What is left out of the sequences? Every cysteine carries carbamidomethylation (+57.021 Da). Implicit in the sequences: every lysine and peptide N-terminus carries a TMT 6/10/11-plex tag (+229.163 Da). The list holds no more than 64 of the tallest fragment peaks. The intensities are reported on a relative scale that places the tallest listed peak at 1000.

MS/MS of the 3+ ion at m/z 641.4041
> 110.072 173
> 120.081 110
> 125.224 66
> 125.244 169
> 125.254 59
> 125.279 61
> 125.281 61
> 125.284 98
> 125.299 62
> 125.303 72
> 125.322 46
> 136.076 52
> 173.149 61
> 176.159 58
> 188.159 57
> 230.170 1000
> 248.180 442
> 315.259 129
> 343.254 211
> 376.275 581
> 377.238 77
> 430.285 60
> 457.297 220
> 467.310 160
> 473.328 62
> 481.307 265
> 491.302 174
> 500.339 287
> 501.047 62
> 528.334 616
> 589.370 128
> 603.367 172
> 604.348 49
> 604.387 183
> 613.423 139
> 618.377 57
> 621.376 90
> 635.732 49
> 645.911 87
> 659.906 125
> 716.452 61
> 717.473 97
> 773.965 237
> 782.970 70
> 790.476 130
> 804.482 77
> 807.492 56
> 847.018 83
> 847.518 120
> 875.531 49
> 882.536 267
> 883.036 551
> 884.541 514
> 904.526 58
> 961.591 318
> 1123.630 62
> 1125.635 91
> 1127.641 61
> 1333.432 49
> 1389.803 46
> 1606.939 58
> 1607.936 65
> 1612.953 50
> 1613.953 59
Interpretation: LSSSKPFIIDK
Estimated probability: 99%
Other contenders: none in contention
PTMs: only the fixed ones
Molecular formula: C81[13C]12H155N16[15N]3O23
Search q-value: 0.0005
Protein: Angiotensinogen (AGT, A0A8C4ZSL9)
Order taken from the database: P6-F7
Interpreted peaks:
ion	m/z
y1	376.275
y2	491.302
y3	604.387
y4	717.473
y10(2+)	790.476
b1	343.254
b2	430.285
b4	604.348
b5(2+)	481.307
b7(2+)	603.367
b8(2+)	659.906
b9(2+)	716.452
b10(2+)	773.965
y5-NH3	847.518
a1	315.259
precursor-NH3(3+)	635.732
immonium F	120.081
intact tag	230.170

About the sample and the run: Sample: Gadus morhua. Sample conditions: material: liver. Proteins were subjected to digestion with trypsin. Tandem mass spectra were obtained on Q Exactive by means of HCD fragmentation.